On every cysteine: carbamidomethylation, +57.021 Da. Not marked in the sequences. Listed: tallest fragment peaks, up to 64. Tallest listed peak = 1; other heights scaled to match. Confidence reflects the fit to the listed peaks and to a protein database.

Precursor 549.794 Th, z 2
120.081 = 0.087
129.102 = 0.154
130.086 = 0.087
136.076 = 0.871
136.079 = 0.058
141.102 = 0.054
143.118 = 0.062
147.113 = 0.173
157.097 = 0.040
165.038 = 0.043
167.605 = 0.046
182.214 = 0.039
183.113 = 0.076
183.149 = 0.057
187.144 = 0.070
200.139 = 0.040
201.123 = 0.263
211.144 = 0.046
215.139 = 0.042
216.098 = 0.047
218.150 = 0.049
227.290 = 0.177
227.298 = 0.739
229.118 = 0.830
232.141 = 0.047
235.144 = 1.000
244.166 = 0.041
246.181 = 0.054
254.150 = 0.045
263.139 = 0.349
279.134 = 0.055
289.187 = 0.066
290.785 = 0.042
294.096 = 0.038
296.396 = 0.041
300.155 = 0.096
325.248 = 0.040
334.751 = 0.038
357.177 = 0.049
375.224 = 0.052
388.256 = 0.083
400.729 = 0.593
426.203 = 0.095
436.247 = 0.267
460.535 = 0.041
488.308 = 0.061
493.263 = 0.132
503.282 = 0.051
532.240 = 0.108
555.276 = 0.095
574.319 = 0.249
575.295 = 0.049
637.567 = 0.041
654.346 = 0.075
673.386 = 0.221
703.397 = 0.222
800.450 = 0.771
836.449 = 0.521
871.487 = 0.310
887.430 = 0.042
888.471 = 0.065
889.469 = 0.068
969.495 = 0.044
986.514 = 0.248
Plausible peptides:
1. YVYVADVAAK (99%)
Calculated monoisotopic mass: 1097.5757 Da | Bond coverage: 8 of 9 | Source protein: Serum paraoxonase/lactonase 3 (PON3, Q15166) | Location: 233-242 | Species: Homo sapiens | Precursor neutral mass: 1097.573 Da | Order not shown by the fragments: Y1-V2
Peak labels:
120.081 = 0.087 "unassigned"
129.102 = 0.154 "y1-H2O"
130.086 = 0.087 "y1-NH3"
136.076 = 0.871 "imm Y"
136.079 = 0.058 "unassigned"
141.102 = 0.054 "unassigned"
143.118 = 0.062 "unassigned"
147.113 = 0.173 "y1"
157.097 = 0.040 "unassigned"
165.038 = 0.043 "unassigned"
167.605 = 0.046 "unassigned"
182.214 = 0.039 "unassigned"
183.113 = 0.076 "unassigned"
183.149 = 0.057 "unassigned"
187.144 = 0.070 "unassigned"
200.139 = 0.040 "y2-H2O"
201.123 = 0.263 "y2-NH3"
211.144 = 0.046 "unassigned"
215.139 = 0.042 "unassigned"
216.098 = 0.047 "unassigned"
218.150 = 0.049 "y2"
227.290 = 0.177 "unassigned"
227.298 = 0.739 "unassigned"
229.118 = 0.830 "unassigned"
232.141 = 0.047 "unassigned"
235.144 = 1.000 "a2"
244.166 = 0.041 "unassigned"
246.181 = 0.054 "unassigned"
254.150 = 0.045 "unassigned"
263.139 = 0.349 "b2"
279.134 = 0.055 "unassigned"
289.187 = 0.066 "y3"
290.785 = 0.042 "unassigned"
294.096 = 0.038 "unassigned"
296.396 = 0.041 "unassigned"
300.155 = 0.096 "unassigned"
325.248 = 0.040 "unassigned"
334.751 = 0.038 "unassigned"
357.177 = 0.049 "int ADVA"
375.224 = 0.052 "unassigned"
388.256 = 0.083 "y4"
400.729 = 0.593 "unassigned"
426.203 = 0.095 "b3"
436.247 = 0.267 "unassigned"
460.535 = 0.041 "unassigned"
488.308 = 0.061 "unassigned"
493.263 = 0.132 "unassigned"
503.282 = 0.051 "y5"
532.240 = 0.108 "unassigned"
555.276 = 0.095 "unassigned"
574.319 = 0.249 "y6"
575.295 = 0.049 "unassigned"
637.567 = 0.041 "unassigned"
654.346 = 0.075 "unassigned"
673.386 = 0.221 "y7"
703.397 = 0.222 "unassigned"
800.450 = 0.771 "unassigned"
836.449 = 0.521 "y8"
871.487 = 0.310 "unassigned"
887.430 = 0.042 "unassigned"
888.471 = 0.065 "unassigned"
889.469 = 0.068 "unassigned"
969.495 = 0.044 "unassigned"
986.514 = 0.248 "unassigned"

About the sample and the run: The sample originates from Homo sapiens. The sample was digested using trypsin. MS2 spectra: HCD, acquired on Orbitrap Exploris 480.